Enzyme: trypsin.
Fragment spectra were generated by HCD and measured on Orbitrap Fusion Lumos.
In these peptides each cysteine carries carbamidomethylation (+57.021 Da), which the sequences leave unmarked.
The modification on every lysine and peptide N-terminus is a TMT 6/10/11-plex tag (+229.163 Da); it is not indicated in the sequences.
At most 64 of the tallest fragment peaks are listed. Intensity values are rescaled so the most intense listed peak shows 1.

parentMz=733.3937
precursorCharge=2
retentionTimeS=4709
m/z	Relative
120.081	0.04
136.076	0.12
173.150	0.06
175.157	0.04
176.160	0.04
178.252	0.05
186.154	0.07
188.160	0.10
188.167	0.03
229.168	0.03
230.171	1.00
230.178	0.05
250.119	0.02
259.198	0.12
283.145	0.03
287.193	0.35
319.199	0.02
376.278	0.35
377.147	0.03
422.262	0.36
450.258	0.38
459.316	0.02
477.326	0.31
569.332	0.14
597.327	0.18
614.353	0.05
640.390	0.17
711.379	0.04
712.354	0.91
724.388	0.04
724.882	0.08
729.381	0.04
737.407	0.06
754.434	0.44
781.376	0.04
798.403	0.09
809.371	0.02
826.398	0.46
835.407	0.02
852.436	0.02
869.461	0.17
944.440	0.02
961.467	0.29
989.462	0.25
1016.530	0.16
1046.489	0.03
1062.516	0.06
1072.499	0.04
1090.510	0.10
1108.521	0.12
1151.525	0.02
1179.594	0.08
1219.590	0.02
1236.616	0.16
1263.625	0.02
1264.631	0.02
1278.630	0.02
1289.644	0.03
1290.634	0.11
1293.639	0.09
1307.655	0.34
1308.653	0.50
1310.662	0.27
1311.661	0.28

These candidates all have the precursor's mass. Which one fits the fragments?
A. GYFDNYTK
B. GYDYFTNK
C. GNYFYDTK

A; GYFDNYTK. A count of matched b and y ions gives 14 for A, 6 for B and 7 for C.

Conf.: firm
Matched peaks: tag ion = 230.171; b4 = 712.354; b5 = 826.398; y4 = 754.434; b2 = 450.258; a2 = 422.262; y1 = 376.278; b1 = 287.193; y2 = 477.326; a6 = 961.467; b6 = 989.462; b3 = 597.327; y5 = 869.461; y3 = 640.390; y6 = 1016.530; a3 = 569.332; a1 = 259.198; immonium Y = 136.076; b7 = 1090.510; a5 = 798.403; y7 = 1179.594; parent-NH3++ = 724.882; a7 = 1062.516; y4-NH3 = 737.407; parent-H2O++ = 724.388; b7-H2O = 1072.499; immonium F = 120.081; internal FDN = 377.147; b5-NH3 = 809.371; y5-NH3 = 852.436; y2-H2O = 459.316